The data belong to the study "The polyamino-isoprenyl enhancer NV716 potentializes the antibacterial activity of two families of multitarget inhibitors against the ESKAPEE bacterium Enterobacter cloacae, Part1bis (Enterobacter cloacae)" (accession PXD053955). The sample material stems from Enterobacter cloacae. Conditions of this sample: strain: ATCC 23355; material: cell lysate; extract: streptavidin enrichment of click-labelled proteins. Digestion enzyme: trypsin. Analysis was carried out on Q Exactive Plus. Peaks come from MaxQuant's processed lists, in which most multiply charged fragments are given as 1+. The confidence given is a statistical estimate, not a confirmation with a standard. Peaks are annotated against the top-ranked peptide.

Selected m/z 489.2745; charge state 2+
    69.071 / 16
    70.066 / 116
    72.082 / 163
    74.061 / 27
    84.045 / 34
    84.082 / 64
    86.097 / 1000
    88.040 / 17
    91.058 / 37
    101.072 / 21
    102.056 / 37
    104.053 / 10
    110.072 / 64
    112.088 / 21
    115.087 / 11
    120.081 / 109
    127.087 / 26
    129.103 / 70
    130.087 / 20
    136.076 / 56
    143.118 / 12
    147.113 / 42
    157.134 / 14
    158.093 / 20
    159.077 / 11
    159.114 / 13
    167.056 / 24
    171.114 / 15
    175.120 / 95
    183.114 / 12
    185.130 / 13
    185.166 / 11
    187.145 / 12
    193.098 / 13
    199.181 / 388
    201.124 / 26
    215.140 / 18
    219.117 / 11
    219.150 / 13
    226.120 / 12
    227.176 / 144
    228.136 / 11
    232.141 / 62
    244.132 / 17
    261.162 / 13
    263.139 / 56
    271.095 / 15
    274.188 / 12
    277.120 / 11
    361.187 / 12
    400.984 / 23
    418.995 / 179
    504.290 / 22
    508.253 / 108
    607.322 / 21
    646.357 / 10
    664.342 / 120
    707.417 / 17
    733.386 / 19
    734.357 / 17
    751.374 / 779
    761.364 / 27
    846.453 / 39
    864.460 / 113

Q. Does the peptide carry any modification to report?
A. Negative.

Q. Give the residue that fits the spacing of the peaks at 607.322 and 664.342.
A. The peaks are 57.020 apart, matching glycine (G) with residue mass 57.021.

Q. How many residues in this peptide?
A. The peptide has 9 residues.

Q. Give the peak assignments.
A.
y1	175.120
y2	232.141
y3	361.187
y4	508.253
y5	607.322
y6	664.342
y7	751.374
y8	864.460
b2	227.176
y1-NH3	158.093
y8-H2O	846.453
a2	199.181
internal-LS-H2O	183.114
internal-LS	201.124
internal-SGV-H2O	226.120
internal-SGV	244.132
internal-FE	277.120
Imm-V	72.082
Imm-E-H2O	84.045
Imm-L/I	86.097
Imm-E	102.056
Imm-R-NH3	112.088
Imm-F	120.081

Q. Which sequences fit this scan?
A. ILSGVFEGR (prob. 0.99)

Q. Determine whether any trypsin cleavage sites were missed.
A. The peptide contains none.

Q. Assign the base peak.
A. The peak at m/z 86.097 is Imm-L/I: the immonium ion of leucine or isoleucine.

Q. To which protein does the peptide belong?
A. Chorismate synthase (aroC, A0AA42UC52), residues 67 to 75; the same sequence is also encoded elsewhere (other genes: 1).